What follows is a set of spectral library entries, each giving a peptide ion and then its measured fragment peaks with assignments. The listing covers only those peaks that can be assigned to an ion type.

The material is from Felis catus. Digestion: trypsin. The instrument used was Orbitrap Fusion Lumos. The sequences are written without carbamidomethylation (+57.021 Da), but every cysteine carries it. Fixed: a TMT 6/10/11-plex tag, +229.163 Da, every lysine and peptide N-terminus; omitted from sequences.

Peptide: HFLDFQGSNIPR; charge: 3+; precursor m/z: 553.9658
101.071	9	imm Q
110.071	16	imm H
120.081	74	imm F
175.119	14	y1
230.170	40	whole tag
255.145	21	y2-NH3
257.653	8	b2^2+
272.172	31	y2
314.195	9	b3^2+
339.235	10	a1
367.229	62	b1
371.708	90	b4^2+
377.204	11	y7-H2O^2+
499.301	8	y4
514.298	60	b2
547.963	10	precursor-H2O^3+
586.331	17	y5
627.382	15	b3
643.353	95	y6
742.409	100	b4
754.384	27	y7-NH3
771.411	26	y7
889.474	10	b5
918.478	11	y8
1016.489	8	y9-NH3
1033.506	13	y9
Assignment confidence: 99%

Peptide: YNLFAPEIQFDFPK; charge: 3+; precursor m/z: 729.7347
120.080	32	imm F
227.102	34	PE internal
230.170	19	whole tag
242.150	13	IQ internal
376.277	23	y1
468.244	10	PEIQ internal
473.328	100	y2
507.277	9	b2
602.387	9	y3-H2O
620.356	22	b3
620.398	30	y3
735.423	27	y4
739.433	9	a4
767.428	56	b4
838.466	95	b5
882.492	21	y5
1064.558	55	b7
Assignment confidence: 99%

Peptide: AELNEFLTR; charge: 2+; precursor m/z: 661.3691
120.080	27	imm F
175.118	51	y1
230.169	100	whole tag
259.139	13	y2-NH3
273.212	15	a1
301.207	26	b1
430.249	21	b2
536.318	37	y4
543.331	17	b3
652.360	15	precursor-H2O^2+
657.374	38	b4
758.420	20	a5
786.415	90	b5
892.483	28	y7
933.482	61	b6
1021.522	19	y8
1046.563	17	b7
Assignment confidence: 99%